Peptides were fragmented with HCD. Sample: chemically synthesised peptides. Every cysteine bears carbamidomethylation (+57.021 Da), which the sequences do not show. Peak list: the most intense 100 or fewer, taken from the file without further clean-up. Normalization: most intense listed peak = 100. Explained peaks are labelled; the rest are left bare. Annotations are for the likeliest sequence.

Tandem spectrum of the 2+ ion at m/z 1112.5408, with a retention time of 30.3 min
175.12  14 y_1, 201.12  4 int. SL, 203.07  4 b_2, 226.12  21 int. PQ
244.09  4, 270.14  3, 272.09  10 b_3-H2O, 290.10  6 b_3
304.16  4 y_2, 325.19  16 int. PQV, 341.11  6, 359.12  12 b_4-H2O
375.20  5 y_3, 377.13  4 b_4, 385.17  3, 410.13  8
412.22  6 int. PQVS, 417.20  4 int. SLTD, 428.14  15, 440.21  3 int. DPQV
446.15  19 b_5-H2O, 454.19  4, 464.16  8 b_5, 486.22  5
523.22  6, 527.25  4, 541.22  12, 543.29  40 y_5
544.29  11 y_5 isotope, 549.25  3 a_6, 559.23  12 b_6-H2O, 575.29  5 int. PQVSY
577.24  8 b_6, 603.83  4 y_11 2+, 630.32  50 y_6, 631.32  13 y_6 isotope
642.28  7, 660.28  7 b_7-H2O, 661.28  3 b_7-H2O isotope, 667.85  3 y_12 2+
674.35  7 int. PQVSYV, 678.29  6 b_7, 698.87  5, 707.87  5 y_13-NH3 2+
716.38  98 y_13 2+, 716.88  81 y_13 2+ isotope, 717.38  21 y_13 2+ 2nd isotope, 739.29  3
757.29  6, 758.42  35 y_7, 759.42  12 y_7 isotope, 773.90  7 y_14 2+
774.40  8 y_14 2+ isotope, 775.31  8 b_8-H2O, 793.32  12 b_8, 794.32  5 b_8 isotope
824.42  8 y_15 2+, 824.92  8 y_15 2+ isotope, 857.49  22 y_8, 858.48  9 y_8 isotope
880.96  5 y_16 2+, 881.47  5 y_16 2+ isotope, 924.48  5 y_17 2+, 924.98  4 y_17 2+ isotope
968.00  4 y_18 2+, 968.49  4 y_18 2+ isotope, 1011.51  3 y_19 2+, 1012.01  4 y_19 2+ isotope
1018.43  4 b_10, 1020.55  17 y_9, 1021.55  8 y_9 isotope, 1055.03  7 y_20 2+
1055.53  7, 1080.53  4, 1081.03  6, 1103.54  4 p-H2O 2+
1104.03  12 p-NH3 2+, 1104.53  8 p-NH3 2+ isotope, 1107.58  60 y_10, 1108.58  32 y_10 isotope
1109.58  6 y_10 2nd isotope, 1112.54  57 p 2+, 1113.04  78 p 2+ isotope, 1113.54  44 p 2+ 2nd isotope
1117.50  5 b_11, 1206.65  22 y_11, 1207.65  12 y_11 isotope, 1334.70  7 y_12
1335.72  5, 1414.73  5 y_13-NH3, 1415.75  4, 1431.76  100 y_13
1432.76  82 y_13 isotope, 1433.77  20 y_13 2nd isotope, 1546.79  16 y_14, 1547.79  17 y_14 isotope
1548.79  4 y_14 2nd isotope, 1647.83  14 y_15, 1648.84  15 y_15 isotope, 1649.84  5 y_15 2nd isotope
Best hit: DSSSSLTDPQVSYVKSPAAER [99%]
Molecular formula: C93H150N26O37 | Theoretical neutral mass: 2223.0655 Da | Precursor error: +0.7 ppm | Explained intensity: 92% | Measured neutral mass: 2223.067 Da | Order not fixed by the main ion series: P17-A18